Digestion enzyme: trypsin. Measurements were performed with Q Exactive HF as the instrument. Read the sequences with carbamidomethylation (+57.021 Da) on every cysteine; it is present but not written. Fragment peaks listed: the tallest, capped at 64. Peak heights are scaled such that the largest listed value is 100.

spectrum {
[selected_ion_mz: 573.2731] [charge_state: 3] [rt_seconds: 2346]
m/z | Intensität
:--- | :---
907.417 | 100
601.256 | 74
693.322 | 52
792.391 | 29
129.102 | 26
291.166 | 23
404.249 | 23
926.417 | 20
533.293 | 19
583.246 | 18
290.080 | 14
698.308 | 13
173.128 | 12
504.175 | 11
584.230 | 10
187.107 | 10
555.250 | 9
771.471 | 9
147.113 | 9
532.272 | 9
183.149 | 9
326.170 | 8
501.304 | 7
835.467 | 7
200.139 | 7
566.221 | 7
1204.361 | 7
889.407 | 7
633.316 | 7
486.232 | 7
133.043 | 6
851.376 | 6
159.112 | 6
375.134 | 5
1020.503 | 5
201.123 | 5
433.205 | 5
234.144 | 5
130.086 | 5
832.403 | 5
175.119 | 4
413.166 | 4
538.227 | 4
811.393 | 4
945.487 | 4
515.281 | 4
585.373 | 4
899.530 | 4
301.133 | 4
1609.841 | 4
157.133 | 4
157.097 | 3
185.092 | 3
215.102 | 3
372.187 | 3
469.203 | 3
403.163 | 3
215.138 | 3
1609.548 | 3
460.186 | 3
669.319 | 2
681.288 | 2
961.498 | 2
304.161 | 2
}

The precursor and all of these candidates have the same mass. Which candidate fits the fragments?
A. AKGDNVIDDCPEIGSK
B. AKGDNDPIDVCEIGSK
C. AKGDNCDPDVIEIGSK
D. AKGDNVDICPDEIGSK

Chosen: B (AKGDNDPIDVCEIGSK). Count the b and y ions that match: 8 for A, 17 for B, 8 for C and 8 for D.

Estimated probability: 99%
Peak labels:
* 129.102 = y1-18
* 130.086 = y1-17
* 133.043 = immonium C(cam)
* 147.113 = y1
* 187.107 = int(DV-28)
* 200.139 = b2
* 215.102 = int(DV)
* 234.144 = y2
* 290.080 = int(CE)
* 291.166 = y3
* 301.133 = b6(2+)
* 326.170 = int(DPI)
* 372.187 = b4
* 375.134 = int(DVC)
* 403.163 = int(CEI)
* 404.249 = y4
* 460.186 = int(CEIG)
* 469.203 = b5-17
* 486.232 = b5
* 504.175 = int(DVCE)
* 515.281 = y5-18
* 533.293 = y5
* 583.246 = b6-18
* 584.230 = b6-17
* 601.256 = b6
* 681.288 = b7-17
* 693.322 = y6
* 698.308 = b7
* 792.391 = y7
* 811.393 = b8
* 889.407 = y8-18
* 907.417 = y8
* 926.417 = b9
* 1020.503 = y9